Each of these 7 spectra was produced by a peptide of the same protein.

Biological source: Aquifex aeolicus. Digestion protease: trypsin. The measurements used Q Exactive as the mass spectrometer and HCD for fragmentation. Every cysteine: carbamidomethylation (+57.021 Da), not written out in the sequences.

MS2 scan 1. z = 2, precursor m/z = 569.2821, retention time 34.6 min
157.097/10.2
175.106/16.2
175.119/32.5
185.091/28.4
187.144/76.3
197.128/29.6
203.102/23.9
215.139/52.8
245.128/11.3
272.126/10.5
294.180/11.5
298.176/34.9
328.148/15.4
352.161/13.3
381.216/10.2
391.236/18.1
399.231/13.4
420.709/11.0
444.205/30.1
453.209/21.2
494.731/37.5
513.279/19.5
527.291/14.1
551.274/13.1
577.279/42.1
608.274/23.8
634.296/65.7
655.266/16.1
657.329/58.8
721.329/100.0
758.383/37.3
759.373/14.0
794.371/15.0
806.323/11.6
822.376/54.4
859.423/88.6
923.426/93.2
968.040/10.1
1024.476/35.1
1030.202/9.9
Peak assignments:
int. TT-CO 175.106
y1+ 175.119
int. TT-H2O 185.091
a2+ 187.144
b2-H2O+ 197.128
int. TT 203.102
b2+ 215.139
b3-H2O+ 298.176
y7-H2O++ 352.161
y9-H2O++ 453.209
y5-CH4SO+ 513.279
y5+ 577.279
y6+ 634.296
y7-CH4SO+ 657.329
y7+ 721.329
y8-CH4SO+ 758.383
y8+ 822.376
y9-CH4SO+ 859.423
y9+ 923.426
y10+ 1024.476
Call: ITTTSGPGTM(+15.99)R, probability 0.98

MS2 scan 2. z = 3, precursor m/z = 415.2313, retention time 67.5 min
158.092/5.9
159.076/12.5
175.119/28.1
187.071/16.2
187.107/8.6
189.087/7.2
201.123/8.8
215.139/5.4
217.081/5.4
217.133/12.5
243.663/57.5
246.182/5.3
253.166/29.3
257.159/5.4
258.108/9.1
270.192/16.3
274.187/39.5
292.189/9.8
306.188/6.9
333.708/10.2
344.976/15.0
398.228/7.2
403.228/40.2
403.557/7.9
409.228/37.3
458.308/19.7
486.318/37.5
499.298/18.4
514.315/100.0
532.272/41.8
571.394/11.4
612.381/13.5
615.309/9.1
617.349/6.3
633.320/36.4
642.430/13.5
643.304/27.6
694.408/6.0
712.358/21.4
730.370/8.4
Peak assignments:
y1-NH3+ 158.092
y1+ 175.119
b2-NH3+ 253.166
y2-NH3+ 257.159
b2+ 270.192
y2+ 274.187
b5++ 306.188
y3+ 403.228
parent-H2O+++ 409.228
a4+ 486.318
b4+ 514.315
y4+ 532.272
y5-H2O+ 615.309
y5+ 633.320
b6-H2O+ 694.408
y6-H2O+ 712.358
y6+ 730.370
Call: LRPFPTEEVR, probability 0.99

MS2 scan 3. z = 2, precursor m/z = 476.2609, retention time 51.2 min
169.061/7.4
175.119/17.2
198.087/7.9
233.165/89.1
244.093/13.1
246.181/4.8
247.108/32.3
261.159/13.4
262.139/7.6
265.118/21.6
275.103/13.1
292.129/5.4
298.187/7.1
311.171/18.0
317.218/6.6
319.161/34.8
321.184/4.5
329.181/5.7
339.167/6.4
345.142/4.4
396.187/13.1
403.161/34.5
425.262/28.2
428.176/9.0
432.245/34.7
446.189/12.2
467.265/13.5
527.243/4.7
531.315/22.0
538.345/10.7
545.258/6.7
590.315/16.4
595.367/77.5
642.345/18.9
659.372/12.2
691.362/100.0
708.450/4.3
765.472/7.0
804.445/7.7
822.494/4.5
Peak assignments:
a2+ 233.165
y2+ 246.181
b2+ 261.159
y3+ 317.218
int. GSEA 345.142
y6+ 590.315
y7+ 691.362
y8+ 804.445
Call: FITGSEAVK, probability 0.99

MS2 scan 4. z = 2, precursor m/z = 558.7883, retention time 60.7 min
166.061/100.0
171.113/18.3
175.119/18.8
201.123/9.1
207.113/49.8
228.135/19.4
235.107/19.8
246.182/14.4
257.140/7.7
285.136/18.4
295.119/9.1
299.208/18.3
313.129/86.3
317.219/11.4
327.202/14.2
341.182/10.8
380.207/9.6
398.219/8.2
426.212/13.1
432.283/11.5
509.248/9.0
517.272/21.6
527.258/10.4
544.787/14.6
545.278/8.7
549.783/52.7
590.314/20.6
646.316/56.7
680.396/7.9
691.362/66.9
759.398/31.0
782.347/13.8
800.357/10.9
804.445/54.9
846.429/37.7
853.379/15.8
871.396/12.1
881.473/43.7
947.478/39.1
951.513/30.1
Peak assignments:
b1+ 166.061
int. AV 171.113
y2+ 246.182
a2+ 285.136
b2-H2O+ 295.119
y3-H2O+ 299.208
b2+ 313.129
y3+ 317.219
a3+ 398.219
b3+ 426.212
b4-H2O+ 509.248
b4+ 527.258
parent-H2O++ 549.783
y6+ 590.314
y7+ 691.362
b7-H2O+ 782.347
b7+ 800.357
y8+ 804.445
b8-H2O+ 853.379
b8+ 871.396
y9+ 951.513
Call: (+27.99)-HFITGSEAVK, probability 0.85

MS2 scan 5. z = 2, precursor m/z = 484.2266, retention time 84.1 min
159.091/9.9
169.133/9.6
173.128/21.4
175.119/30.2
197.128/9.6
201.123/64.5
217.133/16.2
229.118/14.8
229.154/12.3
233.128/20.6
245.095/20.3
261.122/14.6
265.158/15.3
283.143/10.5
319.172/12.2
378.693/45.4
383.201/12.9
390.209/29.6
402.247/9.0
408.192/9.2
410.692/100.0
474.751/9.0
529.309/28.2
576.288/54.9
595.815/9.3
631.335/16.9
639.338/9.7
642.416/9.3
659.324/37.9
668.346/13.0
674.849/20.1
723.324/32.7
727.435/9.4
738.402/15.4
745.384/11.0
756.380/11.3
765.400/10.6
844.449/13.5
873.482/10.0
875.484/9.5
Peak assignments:
imm(W) 159.091
y1+ 175.119
a2+ 217.133
y3+ 319.172
y7-CH4SO++ 378.693
y4+ 390.209
y7++ 410.692
y5+ 576.288
y6-CH4SO+ 659.324
y6+ 723.324
y7-CH4SO+ 756.380
Call: FPM(+15.99)WAGSR, probability 0.99

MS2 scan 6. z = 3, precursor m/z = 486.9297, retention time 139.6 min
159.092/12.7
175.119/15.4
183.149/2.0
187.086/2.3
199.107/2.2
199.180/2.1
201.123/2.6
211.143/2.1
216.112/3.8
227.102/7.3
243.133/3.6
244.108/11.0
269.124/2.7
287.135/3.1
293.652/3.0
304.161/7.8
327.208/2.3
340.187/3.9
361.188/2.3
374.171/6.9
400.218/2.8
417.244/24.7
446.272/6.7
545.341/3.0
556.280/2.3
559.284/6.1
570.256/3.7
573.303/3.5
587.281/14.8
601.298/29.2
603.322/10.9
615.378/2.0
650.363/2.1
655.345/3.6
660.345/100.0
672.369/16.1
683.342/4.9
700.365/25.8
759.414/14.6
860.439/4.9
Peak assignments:
imm(W) 159.092
y1+ 175.119
a2+ 183.149
int. PE-CO 199.107
b2+ 211.143
int. GW-CO 216.112
int. PE 227.102
int. LE 243.133
int. GW 244.108
y2-NH3+ 287.135
y4-NH3++ 293.652
y2+ 304.161
b3+ 340.187
int. FNV 361.188
int. PEF 374.171
y3-NH3+ 400.218
y3+ 417.244
a5+ 573.303
int. PEFNV 587.281
b5+ 601.298
y4+ 603.322
y5+ 660.345
a6+ 672.369
b6-NH3+ 683.342
b6+ 700.365
y6+ 759.414
Call: IPEFNVVGWLER, probability 0.99

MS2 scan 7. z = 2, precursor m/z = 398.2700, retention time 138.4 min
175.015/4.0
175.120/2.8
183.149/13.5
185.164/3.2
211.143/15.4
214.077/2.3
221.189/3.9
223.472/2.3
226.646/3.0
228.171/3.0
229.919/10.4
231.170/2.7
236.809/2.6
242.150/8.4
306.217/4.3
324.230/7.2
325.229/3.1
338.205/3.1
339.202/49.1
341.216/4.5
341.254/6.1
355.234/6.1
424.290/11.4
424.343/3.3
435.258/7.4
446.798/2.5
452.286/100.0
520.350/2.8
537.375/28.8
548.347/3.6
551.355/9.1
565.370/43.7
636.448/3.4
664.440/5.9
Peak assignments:
a2+ 183.149
b2+ 211.143
y2+ 231.170
int. IQ 242.150
b3-H2O+ 306.217
b3+ 324.230
int. PIQ 339.202
int. QLV 341.216
int. IQL 355.234
a4+ 424.290
b4-NH3+ 435.258
b4+ 452.286
a5+ 537.375
b5-NH3+ 548.347
int. PIQLV 551.355
b5+ 565.370
a6+ 636.448
b6+ 664.440
Call: LPIQLVL, probability 0.95

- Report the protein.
  Ferredoxin oxidoreductase alpha subunit (forA1, O67254).

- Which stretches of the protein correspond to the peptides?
  HFITGSEAVK (34-43), FITGSEAVK (35-43), ITTTSGPGTMR (105-115), FPMWAGSR (120-127), LPIQLVL (128-134), LRPFPTEEVR (326-335), IPEFNVVGWLER (346-357).

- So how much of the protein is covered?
  covered=58; length=404 residues; coverage=14%